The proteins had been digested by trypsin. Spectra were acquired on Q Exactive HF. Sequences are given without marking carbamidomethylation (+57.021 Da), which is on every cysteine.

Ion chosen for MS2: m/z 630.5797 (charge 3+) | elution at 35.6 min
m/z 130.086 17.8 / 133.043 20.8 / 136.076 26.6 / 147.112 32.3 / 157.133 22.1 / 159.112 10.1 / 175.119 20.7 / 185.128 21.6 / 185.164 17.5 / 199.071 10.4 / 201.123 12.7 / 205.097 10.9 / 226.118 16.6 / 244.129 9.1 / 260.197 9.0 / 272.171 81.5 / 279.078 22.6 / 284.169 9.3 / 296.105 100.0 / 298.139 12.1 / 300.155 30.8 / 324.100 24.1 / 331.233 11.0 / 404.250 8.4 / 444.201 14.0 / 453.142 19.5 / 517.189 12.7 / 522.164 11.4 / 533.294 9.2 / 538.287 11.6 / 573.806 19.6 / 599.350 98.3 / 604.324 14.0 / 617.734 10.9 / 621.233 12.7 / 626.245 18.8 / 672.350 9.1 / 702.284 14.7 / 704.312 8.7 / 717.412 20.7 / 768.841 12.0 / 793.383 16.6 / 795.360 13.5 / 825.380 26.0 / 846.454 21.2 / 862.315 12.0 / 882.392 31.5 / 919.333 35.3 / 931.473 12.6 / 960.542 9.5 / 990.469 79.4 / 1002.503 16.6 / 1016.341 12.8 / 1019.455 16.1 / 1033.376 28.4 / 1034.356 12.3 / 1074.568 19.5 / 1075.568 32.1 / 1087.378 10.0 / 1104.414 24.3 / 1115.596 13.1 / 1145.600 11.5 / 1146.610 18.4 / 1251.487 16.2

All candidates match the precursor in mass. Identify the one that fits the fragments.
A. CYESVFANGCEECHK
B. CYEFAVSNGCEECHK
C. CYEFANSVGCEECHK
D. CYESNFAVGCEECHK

Answer: A

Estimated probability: 99%
Fragment ions: y1-NH3+ = 130.09, a1+ = 133.04, Imm-Y = 136.08, y1+ = 147.11, y2+ = 284.17, a2+ = 296.11, b2+ = 324.10, y3+ = 444.20, b3+ = 453.14, y8++ = 517.19, b4-H2O+ = 522.16, y10-NH3++ = 617.73, b5-H2O+ = 621.23, y10++ = 626.25, y5+ = 702.28, y6+ = 862.32, y7+ = 919.33, y8+ = 1033.38, y9-NH3+ = 1087.38, y9+ = 1104.41, y10+ = 1251.49
Apparently also in the isolation window: IADLELAEKEK/2 at m/z 629.85, with b2+ = 185.13, b3+ = 300.16, y3+ = 404.25, y4+ = 533.29, y5+ = 604.32, y6+ = 717.41, y7+ = 846.45, y9+ = 1074.57, y10+ = 1145.60